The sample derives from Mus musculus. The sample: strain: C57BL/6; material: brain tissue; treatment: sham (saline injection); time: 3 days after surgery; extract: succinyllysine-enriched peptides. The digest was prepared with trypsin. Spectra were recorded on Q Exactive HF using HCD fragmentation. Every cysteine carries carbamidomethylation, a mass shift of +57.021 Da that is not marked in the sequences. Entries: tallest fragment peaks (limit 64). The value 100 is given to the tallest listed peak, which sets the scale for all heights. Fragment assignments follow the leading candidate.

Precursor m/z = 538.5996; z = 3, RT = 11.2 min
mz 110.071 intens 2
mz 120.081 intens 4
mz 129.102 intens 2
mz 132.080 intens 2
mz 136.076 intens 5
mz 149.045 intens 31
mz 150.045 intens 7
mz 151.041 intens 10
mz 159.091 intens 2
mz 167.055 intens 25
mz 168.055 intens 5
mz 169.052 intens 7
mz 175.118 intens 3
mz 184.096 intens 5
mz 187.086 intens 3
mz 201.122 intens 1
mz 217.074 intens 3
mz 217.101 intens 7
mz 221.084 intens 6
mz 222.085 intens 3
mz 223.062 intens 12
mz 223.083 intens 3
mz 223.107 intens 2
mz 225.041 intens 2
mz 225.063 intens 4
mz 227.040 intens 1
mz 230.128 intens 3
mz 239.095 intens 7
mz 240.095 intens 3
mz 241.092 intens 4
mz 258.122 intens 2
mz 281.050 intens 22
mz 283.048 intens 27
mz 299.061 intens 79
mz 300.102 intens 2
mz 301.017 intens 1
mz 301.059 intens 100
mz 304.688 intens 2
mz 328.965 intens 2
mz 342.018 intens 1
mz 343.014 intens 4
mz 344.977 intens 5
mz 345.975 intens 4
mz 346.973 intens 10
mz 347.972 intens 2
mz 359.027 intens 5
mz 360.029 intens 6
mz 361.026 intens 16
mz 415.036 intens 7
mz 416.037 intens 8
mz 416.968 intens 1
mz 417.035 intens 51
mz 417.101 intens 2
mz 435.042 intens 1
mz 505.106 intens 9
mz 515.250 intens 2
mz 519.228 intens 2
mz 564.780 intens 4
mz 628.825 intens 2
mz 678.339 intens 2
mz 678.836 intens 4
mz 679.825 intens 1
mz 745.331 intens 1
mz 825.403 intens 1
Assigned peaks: 175.118 y1, 519.228 y4, 745.331 y6, 515.250 y8^2+, 564.780 y9^2+, 678.836 y10^2+, 258.122 b2, 230.128 a2, 159.091 immonium W
Putative peptide: AWK[Succinyl]VQRPEPSCR
How sure: 0.40
Observed mass: 1612.777 Da